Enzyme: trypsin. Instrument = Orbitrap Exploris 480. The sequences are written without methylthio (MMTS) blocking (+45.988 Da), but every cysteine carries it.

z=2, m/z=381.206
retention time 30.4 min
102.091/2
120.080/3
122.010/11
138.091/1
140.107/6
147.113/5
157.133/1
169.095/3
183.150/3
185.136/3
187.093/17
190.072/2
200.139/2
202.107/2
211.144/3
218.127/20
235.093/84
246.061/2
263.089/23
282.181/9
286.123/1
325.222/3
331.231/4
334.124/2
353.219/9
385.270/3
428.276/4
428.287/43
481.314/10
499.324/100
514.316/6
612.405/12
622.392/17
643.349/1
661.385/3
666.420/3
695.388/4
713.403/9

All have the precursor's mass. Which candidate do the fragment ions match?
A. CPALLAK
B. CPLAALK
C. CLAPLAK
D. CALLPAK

Candidate C.

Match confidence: 98%
Peaks accounted for: a1 (122.010), y1 (147.113), PL-CO internal (183.150), y2-H2O (200.139), PL internal (211.144), a2 (235.093), b2 (263.089), LAP internal (282.181), y3 (331.231), b3 (334.124), APLA internal (353.219), y4 (428.287), y5 (499.324), y6 (612.405)